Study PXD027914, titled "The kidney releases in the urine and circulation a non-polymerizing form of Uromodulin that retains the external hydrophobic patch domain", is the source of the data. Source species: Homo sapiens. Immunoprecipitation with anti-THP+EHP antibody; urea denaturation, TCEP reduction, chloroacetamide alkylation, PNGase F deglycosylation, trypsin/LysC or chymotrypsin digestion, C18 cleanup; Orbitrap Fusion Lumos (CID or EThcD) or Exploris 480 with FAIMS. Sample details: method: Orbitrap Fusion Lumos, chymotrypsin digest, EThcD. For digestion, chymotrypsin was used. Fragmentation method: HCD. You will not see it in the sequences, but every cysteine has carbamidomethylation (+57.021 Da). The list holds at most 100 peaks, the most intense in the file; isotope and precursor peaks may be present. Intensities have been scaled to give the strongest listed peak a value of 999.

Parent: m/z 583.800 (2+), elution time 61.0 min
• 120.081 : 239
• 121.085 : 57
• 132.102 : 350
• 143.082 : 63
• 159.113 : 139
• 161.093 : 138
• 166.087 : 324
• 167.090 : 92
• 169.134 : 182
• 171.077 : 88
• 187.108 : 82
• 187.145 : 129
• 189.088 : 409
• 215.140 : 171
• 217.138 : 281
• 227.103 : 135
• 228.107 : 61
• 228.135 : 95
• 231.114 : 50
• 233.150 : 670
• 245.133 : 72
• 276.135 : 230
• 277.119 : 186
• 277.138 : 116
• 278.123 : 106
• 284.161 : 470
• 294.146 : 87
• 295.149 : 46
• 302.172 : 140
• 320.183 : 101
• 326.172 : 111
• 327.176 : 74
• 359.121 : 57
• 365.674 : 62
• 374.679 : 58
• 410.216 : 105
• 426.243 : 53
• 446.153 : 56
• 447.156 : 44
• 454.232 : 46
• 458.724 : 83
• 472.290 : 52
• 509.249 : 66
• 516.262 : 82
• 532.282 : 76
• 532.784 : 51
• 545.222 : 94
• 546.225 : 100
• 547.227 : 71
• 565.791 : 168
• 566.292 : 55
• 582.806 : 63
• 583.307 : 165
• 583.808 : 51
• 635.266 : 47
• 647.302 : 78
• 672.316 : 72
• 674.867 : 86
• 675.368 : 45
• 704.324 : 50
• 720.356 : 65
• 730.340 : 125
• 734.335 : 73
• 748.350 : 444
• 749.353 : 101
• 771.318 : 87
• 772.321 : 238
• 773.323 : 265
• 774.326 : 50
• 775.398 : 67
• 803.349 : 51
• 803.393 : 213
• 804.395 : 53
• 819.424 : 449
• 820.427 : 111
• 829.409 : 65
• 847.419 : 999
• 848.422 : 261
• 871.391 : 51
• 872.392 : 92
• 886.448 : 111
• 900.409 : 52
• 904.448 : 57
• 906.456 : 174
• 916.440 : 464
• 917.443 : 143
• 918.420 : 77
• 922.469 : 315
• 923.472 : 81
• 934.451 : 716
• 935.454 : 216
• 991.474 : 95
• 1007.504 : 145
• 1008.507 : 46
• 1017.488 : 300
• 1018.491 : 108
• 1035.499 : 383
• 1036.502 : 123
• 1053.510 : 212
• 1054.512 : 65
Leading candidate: IMDRMTVSTL
Match confidence: high, 99%
Close rivals: none
Chemical formula: C48H87N13O16S2
Calculated mass: 1165.5835 Da
Intensity explained: 60%
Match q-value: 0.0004
Cleavage: one end was not made by the enzyme
Residues the ladder does not order: D3-R4
Fragment assignments:
y1	132.102
int. VS-CO	159.113
int. ST-CO	161.093
int. ST-H2O	171.077
int. VS	187.108
int. ST	189.088
y2-H2O	215.140
a2	217.138
y2	233.150
b2	245.133
y3-H2O	302.172
y3	320.183
b6-H2O^2	365.674
b6^2	374.679
b8-H2O^2	458.724
b9-H2O^2	509.249
b4	516.262
b5	647.302
a6	720.356
b6-H2O	730.340
b6	748.350
b6+i	749.353
a7	819.424
a7+i	820.427
b7-H2O	829.409
b7	847.419
b7+i	848.422
a8	906.456
b8-H2O	916.440
b8-H2O+i	917.443
y8	922.469
y8+i	923.472
b8	934.451
b8+i	935.454
a9	1007.504
a9+i	1008.507
b9-H2O	1017.488
b9-H2O+i	1018.491
b9	1035.499
b9+i	1036.502
y9	1053.510
y9+i	1054.512